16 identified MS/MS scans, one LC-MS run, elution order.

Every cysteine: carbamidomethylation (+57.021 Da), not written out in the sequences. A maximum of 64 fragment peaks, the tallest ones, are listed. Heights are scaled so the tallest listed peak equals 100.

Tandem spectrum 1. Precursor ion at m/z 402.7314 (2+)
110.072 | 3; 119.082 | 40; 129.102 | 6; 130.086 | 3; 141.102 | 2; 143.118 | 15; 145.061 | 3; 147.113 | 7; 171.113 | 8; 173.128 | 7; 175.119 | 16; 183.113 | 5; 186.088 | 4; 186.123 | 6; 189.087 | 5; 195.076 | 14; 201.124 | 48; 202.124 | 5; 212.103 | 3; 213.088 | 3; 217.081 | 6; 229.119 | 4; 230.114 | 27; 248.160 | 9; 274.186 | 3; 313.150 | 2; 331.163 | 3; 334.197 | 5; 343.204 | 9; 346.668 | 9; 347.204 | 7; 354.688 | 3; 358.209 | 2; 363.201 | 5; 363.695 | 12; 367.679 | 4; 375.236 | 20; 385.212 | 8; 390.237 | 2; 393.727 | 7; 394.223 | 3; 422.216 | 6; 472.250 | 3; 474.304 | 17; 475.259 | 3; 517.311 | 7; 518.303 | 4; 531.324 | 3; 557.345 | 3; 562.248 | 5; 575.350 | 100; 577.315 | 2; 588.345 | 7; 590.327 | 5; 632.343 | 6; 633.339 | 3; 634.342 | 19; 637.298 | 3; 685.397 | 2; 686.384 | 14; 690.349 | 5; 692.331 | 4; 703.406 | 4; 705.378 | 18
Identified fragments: y(1) +R (175.119), y(2) +V (274.186), y(3) +T (375.236), y(4) +V (474.304), y(5) +T (575.350), y(6) +Q (703.406), b(2) +TQ (230.114), b(3) +T (331.163), y(3)-NH3 (358.209), y(5)-H2O (557.345), y(6)-H2O (685.397), y(6)-NH3 (686.384), y(6)-H2O²⁺ (343.204), b(2)-H2O (212.103), b(2)-NH3 (213.088), b(3)-H2O (313.150), precursor-H2O²⁺ (393.727), precursor-NH3²⁺ (394.223)
Interpretation: TQTVTVR
Estimated probability: 99%
Close rivals: -
Modified residues: none

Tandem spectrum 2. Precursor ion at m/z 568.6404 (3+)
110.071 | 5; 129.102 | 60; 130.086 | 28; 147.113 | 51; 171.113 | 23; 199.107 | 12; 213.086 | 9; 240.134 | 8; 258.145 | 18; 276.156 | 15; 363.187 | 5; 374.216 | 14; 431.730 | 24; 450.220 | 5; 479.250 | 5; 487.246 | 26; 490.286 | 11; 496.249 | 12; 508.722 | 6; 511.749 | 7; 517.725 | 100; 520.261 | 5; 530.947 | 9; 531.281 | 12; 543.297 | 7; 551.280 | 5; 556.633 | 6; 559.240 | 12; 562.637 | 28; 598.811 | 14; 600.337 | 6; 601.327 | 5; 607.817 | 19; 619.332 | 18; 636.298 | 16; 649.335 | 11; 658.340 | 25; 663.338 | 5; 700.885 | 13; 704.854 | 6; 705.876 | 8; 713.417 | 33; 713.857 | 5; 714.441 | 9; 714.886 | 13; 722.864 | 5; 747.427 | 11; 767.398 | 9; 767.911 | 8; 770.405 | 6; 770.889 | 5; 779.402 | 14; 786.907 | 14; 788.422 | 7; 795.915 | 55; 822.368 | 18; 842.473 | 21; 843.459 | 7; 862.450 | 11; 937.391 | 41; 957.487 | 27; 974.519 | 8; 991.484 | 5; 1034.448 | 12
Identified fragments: y(1) +K (147.113), y(2) +E (276.156), y(4) +TL (490.286), y(5) +E (619.332), y(6) +K (747.427), y(6)²⁺ (374.216), y(15)²⁺ (795.915), y(15)³⁺ (530.947), b(9) (843.459), b(10) +N (957.487), b(11)²⁺ +K (543.297), b(12)²⁺ +E (607.817), b(13)²⁺ +T (658.340), b(14)²⁺ +L (714.886), b(15)²⁺ +E (779.402), y(1)-H2O (129.102), y(1)-NH3 (130.086), y(2)-H2O (258.145), y(5)-H2O (601.327), y(15)-H2O²⁺ (786.907), b(12)-H2O²⁺ (598.811), b(13)-H2O²⁺ (649.335), b(14)-H2O²⁺ (705.876), b(15)-H2O²⁺ (770.405), b(15)-NH3²⁺ (770.889), precursor-H2O³⁺ (562.637), y(15)³⁺+i (531.281)
Interpretation: LASLNSTVGNKETLEK
Estimated probability: 90%
Close rivals: -
Modified residues: none
Looks chimeric with: TPDGEWSSEK (2+, m/z 568.25): b(2) (199.107), y(3) (363.187), y(4) (450.220), y(5) (636.298), y(8) (937.391)

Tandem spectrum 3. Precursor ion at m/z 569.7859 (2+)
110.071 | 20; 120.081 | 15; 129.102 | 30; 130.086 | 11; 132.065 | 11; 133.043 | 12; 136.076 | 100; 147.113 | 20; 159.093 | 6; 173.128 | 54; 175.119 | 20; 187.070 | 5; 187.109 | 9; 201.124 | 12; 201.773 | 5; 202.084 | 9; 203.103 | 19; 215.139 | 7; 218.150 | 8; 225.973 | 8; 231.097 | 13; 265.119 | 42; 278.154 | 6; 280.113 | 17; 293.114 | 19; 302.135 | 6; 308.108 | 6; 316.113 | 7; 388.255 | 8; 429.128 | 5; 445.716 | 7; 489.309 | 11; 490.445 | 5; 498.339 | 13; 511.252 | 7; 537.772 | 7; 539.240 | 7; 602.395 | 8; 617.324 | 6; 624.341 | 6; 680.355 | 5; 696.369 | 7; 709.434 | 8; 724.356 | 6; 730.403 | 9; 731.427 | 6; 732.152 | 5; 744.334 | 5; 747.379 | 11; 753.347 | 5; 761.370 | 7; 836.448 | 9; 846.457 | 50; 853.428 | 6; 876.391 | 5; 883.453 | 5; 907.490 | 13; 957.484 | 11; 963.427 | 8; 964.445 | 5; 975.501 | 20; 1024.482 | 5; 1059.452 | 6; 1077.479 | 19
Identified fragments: y(1) +K (147.113), y(2) +A (218.150), y(4) +GL (388.255), y(5) +T (489.309), y(7) +EL (731.427), y(8) +D (846.457), y(9) +E (975.501), b(2) +YE (293.114), y(1)-H2O (129.102), y(1)-NH3 (130.086), y(2)-NH3 (201.124), y(9)-H2O (957.484), a(2) (265.119), Imm-Y (136.076)
Interpretation: YEDELTGLAK
Estimated probability: 99%
Close rivals: -
Modified residues: none

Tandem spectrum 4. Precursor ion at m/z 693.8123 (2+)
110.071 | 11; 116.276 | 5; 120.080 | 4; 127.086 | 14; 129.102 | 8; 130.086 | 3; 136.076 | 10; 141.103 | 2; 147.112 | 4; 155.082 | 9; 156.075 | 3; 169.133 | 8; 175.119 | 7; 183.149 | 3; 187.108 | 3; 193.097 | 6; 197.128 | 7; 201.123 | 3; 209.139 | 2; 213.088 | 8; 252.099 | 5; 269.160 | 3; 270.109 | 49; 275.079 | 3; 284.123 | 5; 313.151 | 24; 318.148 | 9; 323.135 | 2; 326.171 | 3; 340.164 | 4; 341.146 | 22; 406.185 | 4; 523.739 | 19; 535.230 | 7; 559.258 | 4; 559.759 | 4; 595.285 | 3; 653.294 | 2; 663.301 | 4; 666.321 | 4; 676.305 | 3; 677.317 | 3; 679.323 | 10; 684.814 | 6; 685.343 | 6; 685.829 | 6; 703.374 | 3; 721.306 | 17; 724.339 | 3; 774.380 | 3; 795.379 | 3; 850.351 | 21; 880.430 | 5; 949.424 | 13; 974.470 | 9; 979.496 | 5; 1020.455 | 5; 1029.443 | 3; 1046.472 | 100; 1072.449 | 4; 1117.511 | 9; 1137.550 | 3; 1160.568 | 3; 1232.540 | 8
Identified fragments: y(1) +R (175.119), y(3) +CA (406.185), y(4) +E (535.230), y(5) +W (721.306), y(6) +E (850.351), y(7) +V (949.424), y(8) +P (1046.472), y(8)²⁺ (523.739), y(9) +A (1117.511), y(9)²⁺ (559.258), y(10) +D (1232.540), b(2) +GP (155.082), b(3) +D (270.109), b(4) +A (341.146), y(8)-NH3 (1029.443), b(3)-H2O (252.099), b(4)-H2O (323.135), a(2) (127.086), a(4) (313.151), internal PV-CO (169.133), internal PV (197.128), internal PD (213.088), internal PDA (284.123), internal PVE (326.171), y(9)²⁺+i (559.759)
Interpretation: GPDAPVEWECAR
Estimated probability: 99%
Close rivals: -
Modified residues: only the fixed ones

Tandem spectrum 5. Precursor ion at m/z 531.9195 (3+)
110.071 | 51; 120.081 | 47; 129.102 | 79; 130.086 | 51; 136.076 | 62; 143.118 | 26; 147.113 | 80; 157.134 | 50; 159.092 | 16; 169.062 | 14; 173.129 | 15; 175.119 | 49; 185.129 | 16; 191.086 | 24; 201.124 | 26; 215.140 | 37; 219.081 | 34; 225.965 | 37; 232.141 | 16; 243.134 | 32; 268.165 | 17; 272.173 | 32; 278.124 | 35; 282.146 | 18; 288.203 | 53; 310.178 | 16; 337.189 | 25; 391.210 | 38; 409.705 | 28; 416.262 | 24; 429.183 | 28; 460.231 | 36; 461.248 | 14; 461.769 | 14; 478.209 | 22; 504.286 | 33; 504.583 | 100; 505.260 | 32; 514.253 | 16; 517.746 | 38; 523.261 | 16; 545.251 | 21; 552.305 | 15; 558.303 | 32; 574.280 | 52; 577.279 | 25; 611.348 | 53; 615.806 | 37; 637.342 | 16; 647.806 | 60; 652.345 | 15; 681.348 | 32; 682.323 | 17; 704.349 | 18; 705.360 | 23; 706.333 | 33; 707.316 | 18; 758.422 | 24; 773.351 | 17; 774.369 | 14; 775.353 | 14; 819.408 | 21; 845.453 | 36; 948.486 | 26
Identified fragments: y(1) +K (147.113), y(2) +Y (310.178), y(4) +EL (552.305), y(5) +E (681.348), y(6)²⁺ +H (409.705), y(7)²⁺ +T (460.231), y(8)²⁺ +D (517.746), y(10)²⁺ +M[Oxidation]L (647.806), y(11)²⁺ +L (704.349), y(1)-H2O (129.102), y(1)-NH3 (130.086), y(10)-CH4SO²⁺ (615.806), b(2)-H2O (169.062), b(3)-H2O (282.146), b(4)-H2O (429.183), Imm-H (110.071), Imm-Y (136.076)
Interpretation: EGLM[Oxidation]LDTHEELYK
Estimated probability: 99%
Close rivals: -
Modified residues: oxidation on M4

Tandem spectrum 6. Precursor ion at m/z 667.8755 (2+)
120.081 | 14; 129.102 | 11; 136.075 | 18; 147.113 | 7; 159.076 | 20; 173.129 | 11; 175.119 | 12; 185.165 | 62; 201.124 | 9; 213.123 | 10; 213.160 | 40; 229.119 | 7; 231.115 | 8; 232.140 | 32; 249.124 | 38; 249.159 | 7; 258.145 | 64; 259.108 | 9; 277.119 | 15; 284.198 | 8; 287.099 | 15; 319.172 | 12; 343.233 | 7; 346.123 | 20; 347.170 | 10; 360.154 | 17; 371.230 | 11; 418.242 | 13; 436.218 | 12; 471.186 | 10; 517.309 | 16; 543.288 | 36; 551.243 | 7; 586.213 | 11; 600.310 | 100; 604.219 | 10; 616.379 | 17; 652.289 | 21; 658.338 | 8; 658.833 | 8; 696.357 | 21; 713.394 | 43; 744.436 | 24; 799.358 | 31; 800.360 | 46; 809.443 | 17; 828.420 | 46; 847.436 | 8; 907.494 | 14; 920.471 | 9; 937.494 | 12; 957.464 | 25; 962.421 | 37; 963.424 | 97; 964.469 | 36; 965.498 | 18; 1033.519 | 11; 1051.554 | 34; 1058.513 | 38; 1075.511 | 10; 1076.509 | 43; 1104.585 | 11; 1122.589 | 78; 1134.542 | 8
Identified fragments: y(1) +R (175.119), y(3) +GS (319.172), y(4) +V (418.242), y(5) +V (517.309), y(6) +V (616.379), y(7) +Q (744.436), y(8) +Y (907.494), y(10) +SG (1051.554), y(11) +A (1122.589), b(2) +LV (213.160), b(3) +A (284.198), b(4) +S (371.230), y(11)-H2O (1104.585), a(2) (185.165), a(4) (343.233), internal VAS (258.145), Imm-Y (136.075)
Interpretation: LVASGYQVVVGSR
Estimated probability: 99%
Close rivals: -
Modified residues: none
Looks chimeric with: EFTEDLGPVDGR (2+, m/z 667.81): y(2) (232.140), b(2) (277.119), y(3) (347.170), y(5) (543.288), y(6) (600.310), y(7) (713.394), y(8) (828.420), y(9) (957.464), y(10) (1058.513)

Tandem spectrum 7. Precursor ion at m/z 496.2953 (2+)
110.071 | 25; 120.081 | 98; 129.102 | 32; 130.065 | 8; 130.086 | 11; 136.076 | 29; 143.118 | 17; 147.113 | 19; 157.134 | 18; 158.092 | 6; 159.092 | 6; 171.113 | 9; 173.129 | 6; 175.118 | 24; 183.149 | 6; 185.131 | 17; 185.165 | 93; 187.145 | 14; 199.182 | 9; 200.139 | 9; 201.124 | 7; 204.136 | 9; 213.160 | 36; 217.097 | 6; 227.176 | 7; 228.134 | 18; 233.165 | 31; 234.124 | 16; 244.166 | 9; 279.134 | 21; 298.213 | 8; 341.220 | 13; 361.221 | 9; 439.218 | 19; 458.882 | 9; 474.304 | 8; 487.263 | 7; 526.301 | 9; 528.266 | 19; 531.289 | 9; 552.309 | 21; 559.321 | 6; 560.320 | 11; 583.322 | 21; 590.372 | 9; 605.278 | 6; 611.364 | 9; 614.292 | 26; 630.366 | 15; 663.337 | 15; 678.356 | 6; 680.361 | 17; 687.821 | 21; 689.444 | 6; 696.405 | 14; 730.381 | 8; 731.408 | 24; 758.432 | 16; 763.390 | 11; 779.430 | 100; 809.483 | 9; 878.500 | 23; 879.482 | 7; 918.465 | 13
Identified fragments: y(1) +K (147.113), y(3) +YE (439.218), y(4) +L (552.309), y(5) +Q (680.361), y(6) +V (779.430), y(7) +V (878.500), b(2) +LV (213.160), y(1)-H2O (129.102), y(1)-NH3 (130.086), y(5)-NH3 (663.337), a(2) (185.165), internal VQL (341.220), Imm-Y (136.076)
Interpretation: LVVQLYEK
Estimated probability: 99%
Close rivals: -
Modified residues: none
Looks chimeric with: LFGDHCFHLVSR (3+, m/z 496.58): y(1) (175.118), y(3) (361.221), y(4) (474.304), y(5) (611.364), y(6) (758.432), y(7) (918.465)

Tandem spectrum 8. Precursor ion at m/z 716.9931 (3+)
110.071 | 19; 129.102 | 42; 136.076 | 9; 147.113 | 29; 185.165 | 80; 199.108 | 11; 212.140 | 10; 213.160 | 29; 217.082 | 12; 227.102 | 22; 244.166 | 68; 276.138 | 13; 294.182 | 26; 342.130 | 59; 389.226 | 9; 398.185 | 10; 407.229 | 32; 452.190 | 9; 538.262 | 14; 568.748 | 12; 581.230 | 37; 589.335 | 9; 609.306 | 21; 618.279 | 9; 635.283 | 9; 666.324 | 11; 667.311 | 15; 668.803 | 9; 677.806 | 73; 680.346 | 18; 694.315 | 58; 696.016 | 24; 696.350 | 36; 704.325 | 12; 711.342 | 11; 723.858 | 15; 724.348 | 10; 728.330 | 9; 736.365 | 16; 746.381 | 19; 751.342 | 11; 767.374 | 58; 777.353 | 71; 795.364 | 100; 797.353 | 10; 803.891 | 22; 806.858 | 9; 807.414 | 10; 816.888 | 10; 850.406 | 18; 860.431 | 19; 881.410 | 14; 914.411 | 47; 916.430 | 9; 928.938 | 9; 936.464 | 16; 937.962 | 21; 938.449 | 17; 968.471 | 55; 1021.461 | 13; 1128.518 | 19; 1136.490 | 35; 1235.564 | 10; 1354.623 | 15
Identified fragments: y(1) +K (147.113), y(2) +P (244.166), y(3) +Y (407.229), y(4) +M (538.262), y(5) +A (609.306), y(6) +A (680.346), y(7) +S (767.374), y(8) +M[Oxidation] (914.411), y(10) +DV (1128.518), y(12)²⁺ +PE (677.806), y(13)²⁺ +T (728.330), b(5) (452.190), b(6) +E (581.230), b(7) +I (694.315), b(8) +T (795.364), b(8)²⁺ (398.185), b(10) +PE (1021.461), b(11) +D (1136.490), b(11)²⁺ (568.748), b(12) +V (1235.564), b(12)²⁺ (618.279), y(1)-H2O (129.102), y(12)-H2O²⁺ (668.803), b(8)-H2O (777.353), b(16)-H2O²⁺ (797.353), a(7) (666.324), internal TP (199.108), internal PE (227.102), internal PED (342.130), Imm-H (110.071), Imm-Y (136.076)
Interpretation: AAHGDEITPEDVM[Oxidation]SAAMYPK
Estimated probability: 99%
Close rivals: -
Modified residues: oxidation on M13

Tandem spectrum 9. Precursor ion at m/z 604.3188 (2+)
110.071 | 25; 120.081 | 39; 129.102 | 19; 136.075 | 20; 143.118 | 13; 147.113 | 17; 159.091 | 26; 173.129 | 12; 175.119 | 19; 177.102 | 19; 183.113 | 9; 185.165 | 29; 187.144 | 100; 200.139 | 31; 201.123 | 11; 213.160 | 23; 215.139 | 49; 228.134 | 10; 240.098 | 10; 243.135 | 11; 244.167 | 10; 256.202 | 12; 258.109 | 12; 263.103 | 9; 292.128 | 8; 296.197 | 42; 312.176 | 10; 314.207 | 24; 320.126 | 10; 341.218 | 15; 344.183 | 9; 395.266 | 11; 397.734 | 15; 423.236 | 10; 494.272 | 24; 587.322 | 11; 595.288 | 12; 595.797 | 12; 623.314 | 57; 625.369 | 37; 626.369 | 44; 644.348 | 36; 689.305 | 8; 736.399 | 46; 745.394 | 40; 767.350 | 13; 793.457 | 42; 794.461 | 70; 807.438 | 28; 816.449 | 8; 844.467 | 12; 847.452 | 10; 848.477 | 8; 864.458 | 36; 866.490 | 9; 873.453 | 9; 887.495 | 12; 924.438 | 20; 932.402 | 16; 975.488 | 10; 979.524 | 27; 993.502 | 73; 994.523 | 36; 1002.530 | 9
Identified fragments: y(1) +R (175.119), y(3) +TF (423.236), y(4) +A (494.272), y(5) +E (623.314), y(6) +I (736.399), y(7) +Q (864.458), y(8) +E (993.502), b(2) +TL (215.139), b(3) +E (344.183), y(8)-H2O (975.488), a(2) (187.144), Imm-F (120.081)
Interpretation: TLEQIEATFR
Estimated probability: 99%
Close rivals: -
Modified residues: none
Looks chimeric with: FDTANLCM[Oxidation]VTGGANLGR (3+, m/z 604.95): b(2) (263.103), y(6) (587.322), y(7) (644.348), y(8) (745.394), y(9) (844.467)

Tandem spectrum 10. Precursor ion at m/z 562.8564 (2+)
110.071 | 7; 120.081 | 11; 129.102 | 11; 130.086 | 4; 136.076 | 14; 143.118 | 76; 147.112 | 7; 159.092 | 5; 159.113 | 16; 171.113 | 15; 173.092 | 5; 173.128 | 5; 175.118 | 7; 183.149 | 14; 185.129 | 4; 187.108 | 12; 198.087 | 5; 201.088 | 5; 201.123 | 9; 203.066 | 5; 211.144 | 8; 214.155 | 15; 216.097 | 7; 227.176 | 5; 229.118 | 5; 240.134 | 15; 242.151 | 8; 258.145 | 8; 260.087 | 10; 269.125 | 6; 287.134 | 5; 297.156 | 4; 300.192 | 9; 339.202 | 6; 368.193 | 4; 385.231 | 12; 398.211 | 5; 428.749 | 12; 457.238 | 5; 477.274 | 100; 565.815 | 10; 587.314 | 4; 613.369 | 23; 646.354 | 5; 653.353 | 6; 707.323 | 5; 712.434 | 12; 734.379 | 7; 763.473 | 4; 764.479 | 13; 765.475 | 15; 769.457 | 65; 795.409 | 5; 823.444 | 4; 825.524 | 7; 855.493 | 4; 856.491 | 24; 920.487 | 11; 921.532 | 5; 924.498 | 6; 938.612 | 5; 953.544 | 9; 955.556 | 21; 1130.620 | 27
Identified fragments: y(1) +K (147.112), y(6) (613.369), y(7) +V (712.434), y(8) +L (825.524), y(9) +L (938.612), b(2) +SV (187.108), b(3) +L (300.192), y(1)-H2O (129.102), y(1)-NH3 (130.086), a(2) (159.113)
Interpretation: SVLLVPQGALK
Estimated probability: 90%
Close rivals: -
Modified residues: none

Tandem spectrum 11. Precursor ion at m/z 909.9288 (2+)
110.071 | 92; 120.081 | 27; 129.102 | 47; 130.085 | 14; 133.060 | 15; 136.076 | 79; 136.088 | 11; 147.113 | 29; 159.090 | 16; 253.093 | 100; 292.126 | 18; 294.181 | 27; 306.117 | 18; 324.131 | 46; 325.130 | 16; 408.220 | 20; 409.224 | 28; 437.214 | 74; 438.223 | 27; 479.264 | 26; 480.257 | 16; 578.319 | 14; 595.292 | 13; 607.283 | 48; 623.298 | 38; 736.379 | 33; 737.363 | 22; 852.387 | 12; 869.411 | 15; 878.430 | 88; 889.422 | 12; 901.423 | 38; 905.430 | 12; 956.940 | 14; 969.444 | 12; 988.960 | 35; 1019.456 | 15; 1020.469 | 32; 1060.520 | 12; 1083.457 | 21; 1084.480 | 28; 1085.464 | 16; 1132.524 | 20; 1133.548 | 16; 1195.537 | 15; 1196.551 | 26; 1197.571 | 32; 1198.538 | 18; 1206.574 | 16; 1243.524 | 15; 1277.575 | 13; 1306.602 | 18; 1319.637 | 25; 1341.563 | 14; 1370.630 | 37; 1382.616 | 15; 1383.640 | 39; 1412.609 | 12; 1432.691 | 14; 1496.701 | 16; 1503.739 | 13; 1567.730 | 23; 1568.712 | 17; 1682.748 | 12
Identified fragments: y(1) +K (147.113), y(2) +F (294.181), y(3) +N (408.220), y(4) +A (479.264), y(5) +V (578.319), y(9) (1083.457), y(10) +I (1196.551), y(11) +W (1382.616), b(2) +HD (253.093), b(3) +A (324.131), b(4) +L (437.214), b(5) +W (623.298), b(6) +I (736.379), y(1)-H2O (129.102), y(1)-NH3 (130.085), b(3)-H2O (306.117), precursor-NH3²⁺ (901.423), Imm-H (110.071), Imm-F (120.081), Imm-W (159.090)
Interpretation: HDALWIDM[Oxidation]NEVANFK
Estimated probability: 99%
Close rivals: -
Modified residues: oxidation on M8

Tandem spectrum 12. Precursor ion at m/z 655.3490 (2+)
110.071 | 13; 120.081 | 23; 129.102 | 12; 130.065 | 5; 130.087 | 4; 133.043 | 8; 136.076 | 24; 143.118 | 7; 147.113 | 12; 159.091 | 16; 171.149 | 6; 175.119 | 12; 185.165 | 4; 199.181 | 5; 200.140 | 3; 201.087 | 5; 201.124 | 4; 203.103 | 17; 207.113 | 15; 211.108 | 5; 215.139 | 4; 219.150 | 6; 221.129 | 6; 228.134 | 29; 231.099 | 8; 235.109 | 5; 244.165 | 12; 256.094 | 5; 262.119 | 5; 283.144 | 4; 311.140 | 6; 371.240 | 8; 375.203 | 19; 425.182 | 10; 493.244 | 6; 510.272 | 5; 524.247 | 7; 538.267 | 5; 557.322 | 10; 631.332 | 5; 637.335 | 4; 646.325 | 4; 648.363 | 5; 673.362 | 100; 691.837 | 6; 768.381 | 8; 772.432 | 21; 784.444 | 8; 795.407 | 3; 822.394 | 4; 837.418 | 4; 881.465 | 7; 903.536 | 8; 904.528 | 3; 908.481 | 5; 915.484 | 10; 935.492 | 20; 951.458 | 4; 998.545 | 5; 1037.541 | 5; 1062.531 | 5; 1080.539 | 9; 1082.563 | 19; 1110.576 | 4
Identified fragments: y(1) +R (175.119), y(7) (673.362), y(8) +V (772.432), y(9) +Y (935.492), y(10) +F (1082.563), b(2) +IN (228.134), b(3) +F (375.203), b(4) +Y (538.267), b(5) +V (637.335), b(2)-NH3 (211.108), a(2) (200.140), a(4) (510.272), internal SL (201.124), internal NF (262.119), internal FY-CO (283.144), internal FY (311.140), internal NFY (425.182), internal NFYV (524.247), Imm-F (120.081), Imm-Y (136.076)
Interpretation: INFYVPGSSLGR
Estimated probability: 90%
Close rivals: -
Modified residues: none

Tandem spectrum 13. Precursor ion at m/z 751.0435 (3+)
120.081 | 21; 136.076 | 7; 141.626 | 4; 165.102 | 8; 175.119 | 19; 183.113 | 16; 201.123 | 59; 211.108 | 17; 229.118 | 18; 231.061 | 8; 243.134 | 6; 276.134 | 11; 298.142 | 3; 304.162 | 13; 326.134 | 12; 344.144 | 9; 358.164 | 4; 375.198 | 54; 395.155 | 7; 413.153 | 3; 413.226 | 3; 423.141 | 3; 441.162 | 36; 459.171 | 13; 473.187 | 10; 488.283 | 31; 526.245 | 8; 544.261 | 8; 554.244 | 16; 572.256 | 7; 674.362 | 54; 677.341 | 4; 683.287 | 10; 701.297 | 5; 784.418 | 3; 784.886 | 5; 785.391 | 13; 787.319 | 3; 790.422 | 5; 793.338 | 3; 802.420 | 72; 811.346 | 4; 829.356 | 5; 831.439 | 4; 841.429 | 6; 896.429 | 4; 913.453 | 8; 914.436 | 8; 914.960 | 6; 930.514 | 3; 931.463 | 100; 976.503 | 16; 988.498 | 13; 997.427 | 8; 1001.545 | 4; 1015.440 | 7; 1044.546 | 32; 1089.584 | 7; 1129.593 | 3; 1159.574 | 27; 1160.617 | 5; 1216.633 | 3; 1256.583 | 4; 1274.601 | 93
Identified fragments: y(1) +R (175.119), y(14)²⁺ (784.886), y(15)²⁺ +L (841.429), y(16)²⁺ +F (914.960), y(17)²⁺ +F (988.498), b(2) +FQ (276.134), Imm-F (120.081)
Interpretation: FQFFLEQSGEHEAVLQSVR
Estimated probability: 90%
Close rivals: -
Modified residues: none
Looks chimeric with: EVDDLEQWIAER (2+, m/z 751.86): b(2) (229.118), y(2) (304.162), b(3) (344.144), y(3) (375.198), b(4) (459.171), y(4) (488.283), b(5) (572.256), y(5) (674.362), b(6) (701.297), y(6) (802.420), b(7) (829.356), y(7) (931.463), b(8) (1015.440), y(8) (1044.546), y(9) (1159.574), y(10) (1274.601)

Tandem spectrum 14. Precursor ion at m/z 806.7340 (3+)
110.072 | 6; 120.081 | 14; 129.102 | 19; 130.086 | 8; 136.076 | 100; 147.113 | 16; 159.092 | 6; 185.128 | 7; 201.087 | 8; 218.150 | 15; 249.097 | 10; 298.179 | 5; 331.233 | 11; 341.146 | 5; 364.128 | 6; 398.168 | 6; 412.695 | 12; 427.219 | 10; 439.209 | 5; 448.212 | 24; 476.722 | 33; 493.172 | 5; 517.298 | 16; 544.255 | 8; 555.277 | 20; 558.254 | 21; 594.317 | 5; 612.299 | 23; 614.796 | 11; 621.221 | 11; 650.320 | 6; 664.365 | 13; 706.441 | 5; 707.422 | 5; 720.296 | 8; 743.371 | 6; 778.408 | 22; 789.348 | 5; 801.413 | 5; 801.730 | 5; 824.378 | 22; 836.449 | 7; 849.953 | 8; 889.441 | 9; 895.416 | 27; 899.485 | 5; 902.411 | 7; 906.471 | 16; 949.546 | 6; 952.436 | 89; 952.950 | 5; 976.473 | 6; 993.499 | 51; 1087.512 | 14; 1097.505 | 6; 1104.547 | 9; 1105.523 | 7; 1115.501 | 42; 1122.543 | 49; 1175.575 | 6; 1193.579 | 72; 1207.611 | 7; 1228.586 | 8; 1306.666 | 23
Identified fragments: y(1) +K (147.113), y(2) +A (218.150), y(5) +TFQ (594.317), y(6) +L (707.422), y(7) +E (836.449), y(8) +L (949.546), y(10) +EE (1207.611), y(14)²⁺ (849.953), y(15)²⁺ +V (899.485), b(2) +[Gln->pyro-Glu]-QH (249.097), b(3) +D (364.128), b(4) +E (493.172), b(5) +Q (621.221), b(6) +V (720.296), y(1)-H2O (129.102), y(1)-NH3 (130.086), b(8)-H2O (902.411), b(10)-H2O (1193.579), Imm-H (110.072), Imm-F (120.081), Imm-Y (136.076)
Interpretation: [Gln->pyro-Glu]-QHDEQVSLYKEELELTFQAK
Estimated probability: 99%
Close rivals: -
Modified residues: cyclisation to pyroglutamate on the N-terminus

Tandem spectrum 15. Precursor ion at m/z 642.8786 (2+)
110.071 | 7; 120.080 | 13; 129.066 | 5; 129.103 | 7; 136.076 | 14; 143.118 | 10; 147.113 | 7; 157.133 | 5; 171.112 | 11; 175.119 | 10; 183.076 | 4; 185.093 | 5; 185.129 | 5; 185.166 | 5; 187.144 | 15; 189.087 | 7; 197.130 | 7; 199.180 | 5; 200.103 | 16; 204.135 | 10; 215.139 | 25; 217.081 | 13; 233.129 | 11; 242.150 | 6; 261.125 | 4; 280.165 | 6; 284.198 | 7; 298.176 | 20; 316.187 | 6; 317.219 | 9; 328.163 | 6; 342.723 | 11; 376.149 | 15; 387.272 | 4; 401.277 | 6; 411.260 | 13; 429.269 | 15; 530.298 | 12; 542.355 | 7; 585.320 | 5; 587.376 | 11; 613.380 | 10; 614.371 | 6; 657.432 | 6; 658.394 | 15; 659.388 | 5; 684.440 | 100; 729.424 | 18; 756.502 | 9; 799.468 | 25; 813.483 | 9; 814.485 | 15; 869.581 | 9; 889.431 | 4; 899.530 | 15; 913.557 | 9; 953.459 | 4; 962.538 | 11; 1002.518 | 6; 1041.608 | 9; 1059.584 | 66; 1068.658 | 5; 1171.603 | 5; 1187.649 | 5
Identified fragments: y(1) +K (147.113), y(2) +G (204.135), y(3) +L (317.219), y(6) +QLV (657.432), y(7) +V (756.502), y(8) +L (869.581), b(2) +SE (217.081), y(1)-H2O (129.103), a(2) (189.087)
Interpretation: SEAQLVQLVLGK
Estimated probability: 90%
Close rivals: -
Modified residues: none
Looks chimeric with: ITTLIAQQPYDPSLLVR (3+, m/z 643.37): y(1) (175.119), b(2) (215.139), b(3) (316.187), y(3) (387.272), b(4) (429.269), b(5) (542.355), y(6) (684.440), y(7) (799.468), y(8) (962.538), y(9) (1059.584), y(10) (1187.649)

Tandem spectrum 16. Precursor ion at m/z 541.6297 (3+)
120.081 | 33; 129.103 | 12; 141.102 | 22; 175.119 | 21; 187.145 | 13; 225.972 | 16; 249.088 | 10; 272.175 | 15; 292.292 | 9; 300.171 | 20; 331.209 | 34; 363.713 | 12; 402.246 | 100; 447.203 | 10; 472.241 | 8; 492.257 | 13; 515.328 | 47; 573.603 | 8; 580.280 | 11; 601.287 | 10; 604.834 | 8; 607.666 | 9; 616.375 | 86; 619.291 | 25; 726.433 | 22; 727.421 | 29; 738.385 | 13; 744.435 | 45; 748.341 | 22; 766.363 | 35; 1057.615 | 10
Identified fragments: y(1) +R (175.119), y(3) +GV (331.209), y(4) +A (402.246), y(5) +I (515.328), y(6) +T (616.375), y(7) +Q (744.435), b(2) +LW (300.171), b(3) +M[Oxidation] (447.203), b(5) +TA (619.291), b(6) +F (766.363), y(7)-H2O (726.433), y(7)-NH3 (727.421), y(7)-H2O²⁺ (363.713), y(10)-H2O (1057.615), b(5)-H2O (601.287), b(6)-H2O (748.341), a(2) (272.175), internal M[Oxidation]T (249.088), Imm-F (120.081)
Interpretation: LWM[Oxidation]TAFLQTIAGVR
Estimated probability: 99%
Close rivals: -
Modified residues: oxidation on M3

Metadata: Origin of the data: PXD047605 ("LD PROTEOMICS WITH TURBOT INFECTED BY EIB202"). Taxonomy: Scophthalmus maximus. The protease here was trypsin. MS2 spectra: HCD, acquired on Q Exactive HF.